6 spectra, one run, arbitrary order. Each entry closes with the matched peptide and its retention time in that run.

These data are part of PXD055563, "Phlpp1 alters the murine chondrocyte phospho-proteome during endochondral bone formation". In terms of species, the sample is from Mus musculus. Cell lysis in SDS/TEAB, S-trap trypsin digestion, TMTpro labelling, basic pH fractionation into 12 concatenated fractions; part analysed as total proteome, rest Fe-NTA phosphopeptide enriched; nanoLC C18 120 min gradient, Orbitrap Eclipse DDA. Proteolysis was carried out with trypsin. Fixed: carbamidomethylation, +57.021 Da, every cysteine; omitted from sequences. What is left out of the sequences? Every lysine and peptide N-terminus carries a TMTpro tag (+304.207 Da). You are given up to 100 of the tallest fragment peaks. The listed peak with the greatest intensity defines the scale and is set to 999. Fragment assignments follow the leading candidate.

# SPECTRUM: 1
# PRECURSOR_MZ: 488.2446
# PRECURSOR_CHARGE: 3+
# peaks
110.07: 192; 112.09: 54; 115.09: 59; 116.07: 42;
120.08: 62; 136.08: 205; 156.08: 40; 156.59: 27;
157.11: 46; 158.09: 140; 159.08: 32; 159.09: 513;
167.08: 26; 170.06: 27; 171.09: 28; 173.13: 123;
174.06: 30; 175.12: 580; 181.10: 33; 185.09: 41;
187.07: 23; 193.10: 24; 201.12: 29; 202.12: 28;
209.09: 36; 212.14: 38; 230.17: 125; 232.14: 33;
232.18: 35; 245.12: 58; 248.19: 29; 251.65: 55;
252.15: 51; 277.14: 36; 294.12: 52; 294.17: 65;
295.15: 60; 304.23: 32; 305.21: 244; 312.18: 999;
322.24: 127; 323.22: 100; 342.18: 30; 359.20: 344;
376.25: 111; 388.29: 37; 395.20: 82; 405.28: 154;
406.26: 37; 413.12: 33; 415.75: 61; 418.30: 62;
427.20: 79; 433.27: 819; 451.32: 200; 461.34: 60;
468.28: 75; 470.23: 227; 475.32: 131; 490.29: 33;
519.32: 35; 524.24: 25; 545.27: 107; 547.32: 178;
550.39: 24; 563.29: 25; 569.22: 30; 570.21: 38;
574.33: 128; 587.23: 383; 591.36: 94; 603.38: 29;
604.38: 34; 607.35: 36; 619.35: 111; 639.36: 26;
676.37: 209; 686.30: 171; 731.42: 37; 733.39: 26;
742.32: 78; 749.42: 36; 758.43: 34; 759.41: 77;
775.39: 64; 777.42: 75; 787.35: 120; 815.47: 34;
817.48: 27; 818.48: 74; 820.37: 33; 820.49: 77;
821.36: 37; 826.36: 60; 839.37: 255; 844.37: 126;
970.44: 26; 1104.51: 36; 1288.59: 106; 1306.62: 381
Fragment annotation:
- 175.12: y1
- 312.18: y2
- 156.59: y2²⁺
- 427.20: y3
- 587.23: y4
- 294.12: y4²⁺
- 686.30: y5
- 787.35: y6
- 844.37: y7
- 433.27: b1
- 619.35: b2
- 676.37: b3
- 777.42: b4
- 1288.59: b8
- 157.11: y1-H2O
- 158.09: y1-NH3
- 294.17: y2-H2O
- 295.15: y2-NH3
- 569.22: y4-H2O
- 570.21: y4-NH3
- 826.36: y7-H2O
- 759.41: b4-H2O
- 405.28: a1
- 591.36: a2
- 749.42: a4
- 159.08: internal GT
- 173.13: internal TV-CO
- 201.12: internal TV
- 413.12: internal CDH
- 110.07: H immonium
- 112.09: R-NH3 immonium
- 159.09: W immonium
- 305.21: whole tag
Best match: QWGTVCDHR
ID confidence: 99%
Alternatives: none in contention
Recorded at 44.7 min

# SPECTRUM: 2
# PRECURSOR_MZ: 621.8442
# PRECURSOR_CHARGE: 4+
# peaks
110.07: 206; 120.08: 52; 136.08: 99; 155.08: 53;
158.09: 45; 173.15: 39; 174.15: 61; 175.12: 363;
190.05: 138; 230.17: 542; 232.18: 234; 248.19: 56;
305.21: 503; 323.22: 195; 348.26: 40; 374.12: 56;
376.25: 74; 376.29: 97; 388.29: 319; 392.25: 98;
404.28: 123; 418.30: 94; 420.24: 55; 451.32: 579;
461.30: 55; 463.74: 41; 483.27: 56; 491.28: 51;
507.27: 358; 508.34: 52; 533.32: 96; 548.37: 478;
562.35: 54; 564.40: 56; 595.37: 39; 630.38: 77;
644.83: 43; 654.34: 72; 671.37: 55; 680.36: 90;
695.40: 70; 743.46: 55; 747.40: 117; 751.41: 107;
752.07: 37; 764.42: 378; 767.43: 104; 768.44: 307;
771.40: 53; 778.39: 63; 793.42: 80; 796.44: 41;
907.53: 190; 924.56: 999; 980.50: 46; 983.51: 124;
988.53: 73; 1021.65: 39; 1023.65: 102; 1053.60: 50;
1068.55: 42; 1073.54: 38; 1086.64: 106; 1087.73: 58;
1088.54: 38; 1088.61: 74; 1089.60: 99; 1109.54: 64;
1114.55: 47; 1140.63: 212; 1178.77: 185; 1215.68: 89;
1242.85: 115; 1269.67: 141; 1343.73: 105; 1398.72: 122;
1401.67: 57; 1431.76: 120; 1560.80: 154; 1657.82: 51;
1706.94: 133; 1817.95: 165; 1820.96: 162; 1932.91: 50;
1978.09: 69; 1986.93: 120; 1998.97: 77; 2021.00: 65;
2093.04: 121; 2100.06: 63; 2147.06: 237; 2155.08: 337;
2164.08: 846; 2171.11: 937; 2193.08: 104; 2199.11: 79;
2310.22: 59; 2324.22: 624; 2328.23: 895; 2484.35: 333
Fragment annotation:
- 175.12: y1
- 924.56: y5
- 1053.60: y6
- 1140.63: y7
- 1269.67: y8
- 1398.72: y9
- 1978.09: y11
- 392.25: b1
- 507.27: b2
- 654.34: b3
- 1086.64: b4
- 1215.68: b5
- 1431.76: b7
- 1560.80: b8
- 158.09: y1-NH3
- 907.53: y5-NH3
- 2484.35: precursor
- 695.40: internal DFK
- 120.08: F immonium
- 136.08: Y immonium
- 305.21: whole tag
Best match: SDFKEESEPGYKR
ID confidence: 99%
Alternatives: none in contention
Recorded at 52.5 min

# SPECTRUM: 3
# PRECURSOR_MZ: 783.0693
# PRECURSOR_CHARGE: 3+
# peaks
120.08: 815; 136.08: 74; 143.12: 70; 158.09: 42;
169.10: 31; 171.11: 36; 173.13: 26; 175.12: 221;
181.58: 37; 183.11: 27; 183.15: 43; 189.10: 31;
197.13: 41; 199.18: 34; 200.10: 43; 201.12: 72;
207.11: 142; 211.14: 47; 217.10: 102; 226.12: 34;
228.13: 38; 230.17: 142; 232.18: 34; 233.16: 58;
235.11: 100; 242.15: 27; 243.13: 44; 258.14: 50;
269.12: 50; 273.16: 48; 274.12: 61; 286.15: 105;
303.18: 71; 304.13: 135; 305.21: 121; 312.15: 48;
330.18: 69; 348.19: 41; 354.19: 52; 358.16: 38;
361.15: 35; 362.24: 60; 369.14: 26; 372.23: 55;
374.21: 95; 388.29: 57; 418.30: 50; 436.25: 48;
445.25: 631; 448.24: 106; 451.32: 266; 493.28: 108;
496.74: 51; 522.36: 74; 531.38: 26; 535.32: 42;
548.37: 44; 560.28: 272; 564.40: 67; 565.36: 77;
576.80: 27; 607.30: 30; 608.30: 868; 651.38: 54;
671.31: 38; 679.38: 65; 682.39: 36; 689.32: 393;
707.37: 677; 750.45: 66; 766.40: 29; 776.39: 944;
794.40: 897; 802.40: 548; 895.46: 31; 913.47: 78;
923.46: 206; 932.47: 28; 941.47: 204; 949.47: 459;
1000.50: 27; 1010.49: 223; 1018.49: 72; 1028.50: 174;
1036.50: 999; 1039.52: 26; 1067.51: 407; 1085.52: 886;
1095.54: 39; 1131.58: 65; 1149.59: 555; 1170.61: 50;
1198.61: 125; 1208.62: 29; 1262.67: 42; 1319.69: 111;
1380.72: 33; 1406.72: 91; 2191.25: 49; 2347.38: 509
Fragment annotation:
- 175.12: y1
- 303.18: y2
- 374.21: y3
- 445.25: y4
- 560.28: y5
- 689.32: y6
- 802.40: y7
- 949.47: y8
- 1036.50: y9
- 1149.59: y10
- 1262.67: y11
- 1319.69: y12
- 1406.72: y13
- 362.24: b1
- 493.28: b2
- 608.30: b3
- 707.37: b4
- 794.40: b5
- 941.47: b6
- 1028.50: b7
- 1085.52: b8
- 1198.61: b9
- 158.09: y1-NH3
- 286.15: y2-NH3
- 671.31: y6-H2O
- 1018.49: y9-H2O
- 1131.58: y10-H2O
- 776.39: b5-H2O
- 923.46: b6-H2O
- 1010.49: b7-H2O
- 1067.51: b8-H2O
- 1380.72: b11-H2O
- 679.38: a4
- 766.40: a5
- 913.47: a6
- 1000.50: a7
- 1170.61: a9
- 143.12: internal GI-CO
- 171.11: internal GI
- 173.13: internal LS-CO
- 183.11: internal LS-H2O
- 200.10: internal AQ
- 201.12: internal LS
- 207.11: internal SF-CO
- 217.10: internal SF-H2O
- 235.11: internal SF
- 243.13: internal IE
- 258.14: internal SGI
- 330.18: internal LSF-H2O
- 348.19: internal LSF
- 358.16: internal IED
- 120.08: F immonium
- 305.21: whole tag
Best match: GMDVSFSGILSFIEDAAQR
ID confidence: 99%
Alternatives: none in contention
Recorded at 133.4 min

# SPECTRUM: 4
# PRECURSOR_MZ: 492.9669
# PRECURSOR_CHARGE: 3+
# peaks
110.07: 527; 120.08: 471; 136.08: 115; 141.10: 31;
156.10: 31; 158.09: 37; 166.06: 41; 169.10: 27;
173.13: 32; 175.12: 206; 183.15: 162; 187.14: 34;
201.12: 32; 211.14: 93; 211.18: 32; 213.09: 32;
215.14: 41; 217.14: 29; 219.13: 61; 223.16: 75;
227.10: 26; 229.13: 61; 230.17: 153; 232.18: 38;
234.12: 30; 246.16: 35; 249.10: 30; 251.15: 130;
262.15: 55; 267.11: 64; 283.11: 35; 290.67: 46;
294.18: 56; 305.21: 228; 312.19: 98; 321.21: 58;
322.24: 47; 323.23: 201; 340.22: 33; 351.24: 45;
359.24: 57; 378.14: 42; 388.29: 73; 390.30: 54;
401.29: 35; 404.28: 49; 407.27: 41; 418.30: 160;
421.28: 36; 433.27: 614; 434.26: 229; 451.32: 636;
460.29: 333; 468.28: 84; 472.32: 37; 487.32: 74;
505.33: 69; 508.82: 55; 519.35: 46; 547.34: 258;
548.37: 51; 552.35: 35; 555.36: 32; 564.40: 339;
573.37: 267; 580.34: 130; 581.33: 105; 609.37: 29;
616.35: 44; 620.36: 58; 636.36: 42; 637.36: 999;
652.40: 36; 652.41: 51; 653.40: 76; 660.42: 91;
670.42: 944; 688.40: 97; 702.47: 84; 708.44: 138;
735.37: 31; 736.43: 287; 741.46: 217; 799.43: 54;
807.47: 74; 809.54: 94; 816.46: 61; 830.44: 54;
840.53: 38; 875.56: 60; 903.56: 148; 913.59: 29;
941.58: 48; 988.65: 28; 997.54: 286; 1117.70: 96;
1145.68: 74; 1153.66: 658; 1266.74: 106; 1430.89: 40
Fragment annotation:
- 175.12: y1
- 246.16: y2
- 359.24: y3
- 460.29: y4
- 573.37: y5
- 670.42: y6
- 741.46: y7
- 840.53: y8
- 433.27: b1
- 580.34: b2
- 637.36: b3
- 736.43: b4
- 807.47: b5
- 158.09: y1-NH3
- 229.13: y2-NH3
- 555.36: y5-H2O
- 652.41: y6-H2O
- 653.40: y6-NH3
- 552.35: a2
- 609.37: a3
- 708.44: a4
- 294.18: internal PLT-H2O
- 312.19: internal PLT
- 120.08: F immonium
- 305.21: whole tag
Best match: QFGVAPLTIAR
ID confidence: 99%
Alternatives: none in contention
Recorded at 90.7 min

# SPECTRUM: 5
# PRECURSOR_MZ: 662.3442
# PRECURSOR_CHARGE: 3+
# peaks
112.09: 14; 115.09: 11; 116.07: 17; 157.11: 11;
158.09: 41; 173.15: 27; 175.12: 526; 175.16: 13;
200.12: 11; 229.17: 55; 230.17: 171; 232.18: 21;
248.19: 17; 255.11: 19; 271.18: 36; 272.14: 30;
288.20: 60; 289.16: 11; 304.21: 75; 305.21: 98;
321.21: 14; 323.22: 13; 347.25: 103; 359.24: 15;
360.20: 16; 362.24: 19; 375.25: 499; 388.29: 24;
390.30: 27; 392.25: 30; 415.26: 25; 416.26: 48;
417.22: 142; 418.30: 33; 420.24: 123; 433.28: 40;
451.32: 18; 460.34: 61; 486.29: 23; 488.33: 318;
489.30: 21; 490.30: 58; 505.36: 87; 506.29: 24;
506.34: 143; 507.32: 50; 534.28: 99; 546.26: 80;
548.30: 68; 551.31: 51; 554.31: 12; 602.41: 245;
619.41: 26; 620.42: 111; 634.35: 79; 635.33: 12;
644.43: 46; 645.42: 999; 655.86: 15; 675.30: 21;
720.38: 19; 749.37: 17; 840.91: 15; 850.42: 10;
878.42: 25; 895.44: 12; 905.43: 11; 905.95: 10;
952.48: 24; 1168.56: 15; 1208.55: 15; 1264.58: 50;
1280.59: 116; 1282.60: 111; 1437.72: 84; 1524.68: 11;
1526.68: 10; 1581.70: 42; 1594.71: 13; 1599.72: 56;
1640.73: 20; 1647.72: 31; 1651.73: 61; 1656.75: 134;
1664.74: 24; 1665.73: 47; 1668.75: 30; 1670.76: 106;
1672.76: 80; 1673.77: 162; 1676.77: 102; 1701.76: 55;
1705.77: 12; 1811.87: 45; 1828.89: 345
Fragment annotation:
- 175.12: y1
- 289.16: y2
- 360.20: y3
- 417.22: y4
- 546.26: y5
- 675.30: y6
- 554.31: y7²⁺
- 1437.72: y11
- 362.24: b1
- 433.28: b2
- 548.30: b3
- 635.33: b4
- 749.37: b6
- 878.42: b7
- 655.86: b8²⁺
- 720.38: b9²⁺
- 905.95: b13²⁺
- 157.11: y1-H2O
- 158.09: y1-NH3
- 272.14: y2-NH3
- 850.42: a7
- 112.09: R-NH3 immonium
- 305.21: whole tag
Best match: GADSGGEKEEGANR
ID confidence: 99%
Alternatives: none in contention
Recorded at 26.3 min

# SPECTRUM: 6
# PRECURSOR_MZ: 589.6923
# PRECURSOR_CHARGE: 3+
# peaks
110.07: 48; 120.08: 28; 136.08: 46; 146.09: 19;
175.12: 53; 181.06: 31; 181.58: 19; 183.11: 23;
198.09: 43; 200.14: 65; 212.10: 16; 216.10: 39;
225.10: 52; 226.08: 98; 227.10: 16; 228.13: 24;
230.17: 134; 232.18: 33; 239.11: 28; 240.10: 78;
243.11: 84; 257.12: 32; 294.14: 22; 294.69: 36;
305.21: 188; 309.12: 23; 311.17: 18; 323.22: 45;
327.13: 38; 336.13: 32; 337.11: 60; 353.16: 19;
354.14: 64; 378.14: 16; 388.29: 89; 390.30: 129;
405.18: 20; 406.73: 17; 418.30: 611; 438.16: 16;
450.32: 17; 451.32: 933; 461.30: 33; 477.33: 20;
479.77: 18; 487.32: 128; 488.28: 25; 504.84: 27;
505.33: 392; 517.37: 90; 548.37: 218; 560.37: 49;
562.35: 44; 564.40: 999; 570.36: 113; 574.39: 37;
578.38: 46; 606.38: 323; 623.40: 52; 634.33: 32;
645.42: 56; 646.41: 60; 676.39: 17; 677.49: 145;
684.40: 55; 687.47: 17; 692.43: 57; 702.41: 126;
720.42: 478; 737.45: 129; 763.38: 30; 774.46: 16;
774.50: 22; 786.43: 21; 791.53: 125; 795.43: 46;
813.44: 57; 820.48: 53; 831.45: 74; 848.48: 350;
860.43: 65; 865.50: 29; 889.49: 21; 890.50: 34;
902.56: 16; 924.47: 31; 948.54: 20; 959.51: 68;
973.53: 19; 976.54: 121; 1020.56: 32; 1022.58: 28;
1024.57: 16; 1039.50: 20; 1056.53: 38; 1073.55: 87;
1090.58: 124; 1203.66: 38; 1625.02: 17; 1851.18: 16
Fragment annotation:
- 451.32: y1
- 564.40: y2
- 677.49: y3
- 791.53: y4
- 418.30: b1
- 505.33: b2
- 606.38: b3
- 720.42: b4
- 848.48: b5
- 976.54: b6
- 1090.58: b7
- 1203.66: b8
- 774.50: y4-NH3
- 902.56: y5-NH3
- 487.32: b2-H2O
- 702.41: b4-H2O
- 831.45: b5-NH3
- 959.51: b6-NH3
- 1073.55: b7-NH3
- 390.30: a1
- 477.33: a2
- 578.38: a3
- 692.43: a4
- 820.48: a5
- 948.54: a6
- 198.09: internal TN-H2O
- 200.14: internal NI-CO
- 216.10: internal TN
- 228.13: internal NI
- 243.11: internal NQ
- 257.12: internal QQ
- 305.21: whole tag
Best match: LSTNQQNILK
ID confidence: 99%
Alternatives: none in contention
Recorded at 73.9 min